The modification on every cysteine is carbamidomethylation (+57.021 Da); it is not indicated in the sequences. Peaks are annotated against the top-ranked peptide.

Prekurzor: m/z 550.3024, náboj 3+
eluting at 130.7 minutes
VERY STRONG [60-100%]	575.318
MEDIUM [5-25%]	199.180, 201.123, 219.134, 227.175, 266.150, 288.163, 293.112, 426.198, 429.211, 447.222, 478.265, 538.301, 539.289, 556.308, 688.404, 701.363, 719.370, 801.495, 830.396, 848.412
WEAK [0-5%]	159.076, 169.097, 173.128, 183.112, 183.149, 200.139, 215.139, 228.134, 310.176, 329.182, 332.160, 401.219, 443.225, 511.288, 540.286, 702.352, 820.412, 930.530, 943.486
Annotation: int(SA) (159.076), int(PA) (169.097), int(LL-28) (199.180), a(2) (200.139), int(LL) (227.175), b(2) (228.134), int(PPA) (266.150), y(5)(2+) (288.163), int(YE) (293.112), y(2) (310.176), int(SAGI) (329.182), int(PAY) (332.160), b(5)-17 (426.198), int(PPAY) (429.211), b(5) (443.225), y(4) (478.265), b(6)-18 (538.301), b(6)-17 (539.289), b(6) (556.308), y(5) (575.318), y(6) (688.404), b(7)-18 (701.363), b(7)-17 (702.352), b(7) (719.370), y(7) (801.495), b(8)-18 (830.396), b(8) (848.412), y(8) (930.530), b(9)-18 (943.486)
Peptide: QVSAGIYELLPPAYK, probability 0.99
Modified residues: none
Theoretical neutral mass: 1647.8872 Da
Precursor error: -1.1 ppm
Share of listed intensity explained: 83%
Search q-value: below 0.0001
Species: Aquifex aeolicus
Order taken from the database: Q1-V2, S3-G5, P12-A13, Y14-K15

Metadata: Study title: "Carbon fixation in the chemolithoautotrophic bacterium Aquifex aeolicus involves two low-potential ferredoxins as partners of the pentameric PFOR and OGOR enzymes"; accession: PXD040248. Derived from Aquifex aeolicus. Experimental condition: strain: VF5; material: cells; medium: SME mineral medium with thiosulfate under H2/CO2; time: late exponential phase; extract: total protein extract (5% SDS), S-Trap digestion. Cleavage enzyme: trypsin. Fragmentation by HCD; spectra measured on Q Exactive.